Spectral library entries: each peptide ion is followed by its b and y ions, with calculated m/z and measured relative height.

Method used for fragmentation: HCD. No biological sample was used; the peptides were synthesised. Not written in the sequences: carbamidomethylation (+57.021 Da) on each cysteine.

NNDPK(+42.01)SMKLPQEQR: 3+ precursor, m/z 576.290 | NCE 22
moz:229.093, int:20, ion:b2
moz:303.178, int:3, ion:y2
moz:329.169, int:12, ion:y5(2+)
moz:344.120, int:14, ion:b3
moz:385.711, int:1, ion:y6(2+)
moz:449.759, int:3, ion:y7(2+)
moz:515.279, int:4, ion:y8(2+)
moz:535.769, int:4, ion:b9(2+)
moz:558.795, int:12, ion:y9(2+)
moz:643.848, int:3, ion:y10(2+)
moz:657.331, int:19, ion:y5
moz:692.374, int:100, ion:y11(2+)
moz:749.888, int:77, ion:y12(2+)
moz:770.416, int:3, ion:y6
moz:806.909, int:13, ion:y13(2+)

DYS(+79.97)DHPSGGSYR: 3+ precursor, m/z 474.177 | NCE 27
moz:175.119, int:12, ion:y1
moz:279.098, int:10, ion:b2
moz:338.182, int:3, ion:y2
moz:349.595, int:2, ion:b5(2+)
moz:362.175, int:70, ion:y7(2+)
moz:425.214, int:6, ion:y3
moz:430.704, int:24, ion:y8(2+)
moz:482.236, int:8, ion:y4
moz:488.218, int:18, ion:y9(2+)
moz:539.257, int:30, ion:y5
moz:571.717, int:70, ion:y10(2+)
moz:626.289, int:32, ion:y6
moz:723.342, int:100, ion:y7

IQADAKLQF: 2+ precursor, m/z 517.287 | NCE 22
moz:166.086, int:7, ion:y1
moz:242.150, int:65, ion:b2
moz:294.145, int:2, ion:y2
moz:313.187, int:9, ion:b3
moz:407.229, int:1, ion:y3
moz:428.214, int:2, ion:b4
moz:434.748, int:11, ion:b8(2+)
moz:460.745, int:19, ion:y8(2+)
moz:535.324, int:2, ion:y4
moz:606.361, int:7, ion:y5
moz:627.346, int:7, ion:b6
moz:721.388, int:15, ion:y6
moz:740.430, int:3, ion:b7
moz:792.425, int:100, ion:y7
moz:868.489, int:6, ion:b8
moz:920.484, int:5, ion:y8

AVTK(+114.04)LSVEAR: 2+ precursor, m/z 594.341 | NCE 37
moz:171.113, int:18, ion:b2
moz:175.119, int:13, ion:y1
moz:246.156, int:34, ion:y2
moz:375.199, int:12, ion:y3
moz:458.764, int:5, ion:y7(2+)
moz:474.267, int:11, ion:y4
moz:509.288, int:6, ion:y8(2+)
moz:561.299, int:79, ion:y5
moz:627.382, int:2, ion:b5
moz:674.383, int:100, ion:y6
moz:916.521, int:30, ion:y7
moz:1017.569, int:53, ion:y8

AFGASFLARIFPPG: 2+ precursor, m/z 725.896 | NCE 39
moz:173.092, int:79, ion:y2
moz:219.113, int:22, ion:b2
moz:270.145, int:100, ion:y3
moz:276.134, int:30, ion:b3
moz:347.171, int:3, ion:b4
moz:417.213, int:2, ion:y4
moz:434.203, int:2, ion:b5
moz:461.251, int:2, ion:b9(2+)
moz:581.272, int:1, ion:b6
moz:686.398, int:4, ion:y6
moz:694.356, int:2, ion:b7
moz:757.436, int:9, ion:y7
moz:870.520, int:11, ion:y8
moz:921.494, int:20, ion:b9
moz:1017.588, int:10, ion:y9
moz:1034.578, int:8, ion:b10
moz:1104.620, int:18, ion:y10
moz:1175.657, int:3, ion:y11
moz:1181.647, int:11, ion:b11
moz:1232.679, int:17, ion:y12

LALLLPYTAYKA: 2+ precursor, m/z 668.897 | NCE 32
moz:185.128, int:15, ion:b2
moz:218.150, int:10, ion:y2
moz:298.213, int:100, ion:b3
moz:381.213, int:6, ion:y3
moz:407.211, int:6, ion:y7(2+)
moz:411.297, int:32, ion:b4
moz:452.250, int:7, ion:y4
moz:463.753, int:2, ion:y8(2+)
moz:524.381, int:3, ion:b5
moz:553.298, int:11, ion:y5
moz:716.361, int:4, ion:y6
moz:813.414, int:83, ion:y7
moz:926.498, int:27, ion:y8
moz:1039.582, int:13, ion:y9
moz:1223.703, int:2, ion:y11

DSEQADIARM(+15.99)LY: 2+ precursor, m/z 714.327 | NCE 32
moz:182.081, int:36, ion:y1
moz:203.066, int:35, ion:b2
moz:295.165, int:17, ion:y2
moz:332.109, int:30, ion:b3
moz:449.229, int:4, ion:y7(2+)
moz:460.167, int:27, ion:b4
moz:493.731, int:13, ion:b9(2+)
moz:531.205, int:28, ion:b5
moz:567.248, int:4, ion:b10(2+)
moz:598.302, int:37, ion:y4
moz:646.231, int:12, ion:b6
moz:669.339, int:79, ion:y5
moz:782.423, int:51, ion:y6
moz:830.353, int:3, ion:b8
moz:897.450, int:90, ion:y7
moz:968.487, int:100, ion:y8
moz:986.454, int:25, ion:b9
moz:1096.546, int:25, ion:y9
moz:1133.489, int:25, ion:b10
moz:1225.588, int:5, ion:y10
moz:1246.573, int:5, ion:b11

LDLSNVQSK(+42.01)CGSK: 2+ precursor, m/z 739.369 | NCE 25
moz:147.113, int:5, ion:y1
moz:229.118, int:17, ion:b2
moz:234.145, int:4, ion:y2
moz:291.166, int:13, ion:y3
moz:342.202, int:14, ion:b3
moz:429.234, int:10, ion:b4
moz:451.197, int:24, ion:y4
moz:468.234, int:1, ion:y8(2+)
moz:525.256, int:9, ion:y9(2+)
moz:543.277, int:8, ion:b5
moz:568.772, int:9, ion:y10(2+)
moz:621.302, int:15, ion:y5
moz:625.314, int:51, ion:y11(2+)
moz:642.346, int:23, ion:b6
moz:682.827, int:5, ion:y12(2+)
moz:708.334, int:62, ion:y6
moz:770.404, int:9, ion:b7
moz:836.393, int:100, ion:y7
moz:857.436, int:3, ion:b8
moz:935.461, int:36, ion:y8
moz:1027.542, int:3, ion:b9
moz:1049.504, int:39, ion:y9
moz:1136.536, int:48, ion:y10
moz:1187.573, int:3, ion:b10
moz:1249.620, int:8, ion:y11
moz:1331.626, int:2, ion:b12
moz:1364.647, int:4, ion:y12

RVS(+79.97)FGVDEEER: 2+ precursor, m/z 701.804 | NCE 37
moz:175.119, int:83, ion:y1
moz:256.177, int:23, ion:b2
moz:304.162, int:100, ion:y2
moz:433.204, int:24, ion:y3
moz:562.247, int:82, ion:y4
moz:627.265, int:3, ion:b5
moz:677.274, int:12, ion:y5
moz:776.342, int:5, ion:y6
moz:833.364, int:24, ion:y7
moz:841.360, int:5, ion:b7
moz:970.403, int:2, ion:b8
moz:980.432, int:30, ion:y8
moz:1099.446, int:2, ion:b9

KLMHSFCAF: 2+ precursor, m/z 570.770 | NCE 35
moz:166.086, int:100, ion:y1
moz:237.123, int:24, ion:y2
moz:242.186, int:4, ion:b2
moz:255.646, int:4, ion:b4(2+)
moz:299.163, int:8, ion:b5(2+)
moz:372.697, int:14, ion:b6(2+)
moz:373.227, int:4, ion:b3
moz:397.154, int:9, ion:y3
moz:452.712, int:29, ion:b7(2+)
moz:488.231, int:13, ion:b8(2+)
moz:510.286, int:21, ion:b4
moz:597.318, int:11, ion:b5
moz:744.386, int:18, ion:b6
moz:768.313, int:7, ion:y6
moz:904.417, int:13, ion:b7
moz:975.454, int:13, ion:b8

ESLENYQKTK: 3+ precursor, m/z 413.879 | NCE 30
moz:147.113, int:37, ion:y1
moz:217.082, int:4, ion:b2
moz:248.160, int:43, ion:y2
moz:334.192, int:33, ion:y5(2+)
moz:376.255, int:46, ion:y3
moz:391.214, int:63, ion:y6(2+)
moz:455.735, int:100, ion:y7(2+)
moz:504.314, int:39, ion:y4
moz:512.277, int:50, ion:y8(2+)
moz:555.793, int:15, ion:y9(2+)
moz:667.377, int:52, ion:y5
moz:781.420, int:46, ion:y6
moz:910.463, int:26, ion:y7

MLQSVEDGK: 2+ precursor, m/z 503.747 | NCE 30
moz:147.113, int:20, ion:y1
moz:204.134, int:54, ion:y2
moz:245.132, int:47, ion:b2
moz:274.140, int:2, ion:y5(2+)
moz:319.161, int:61, ion:y3
moz:373.190, int:22, ion:b3
moz:381.685, int:5, ion:y7(2+)
moz:438.227, int:9, ion:y8(2+)
moz:448.204, int:35, ion:y4
moz:460.222, int:2, ion:b4
moz:547.272, int:21, ion:y5
moz:634.304, int:100, ion:y6
moz:762.363, int:87, ion:y7
moz:875.447, int:34, ion:y8

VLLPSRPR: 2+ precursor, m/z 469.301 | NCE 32
moz:175.119, int:8, ion:y1
moz:213.160, int:85, ion:b2
moz:272.172, int:10, ion:y2
moz:306.682, int:61, ion:y5(2+)
moz:326.244, int:4, ion:b3
moz:363.224, int:54, ion:y6(2+)
moz:419.767, int:22, ion:y7(2+)
moz:428.273, int:1, ion:y3
moz:515.305, int:4, ion:y4
moz:612.358, int:100, ion:y5
moz:666.430, int:3, ion:b6
moz:725.442, int:26, ion:y6
moz:763.482, int:1, ion:b7
moz:838.526, int:6, ion:y7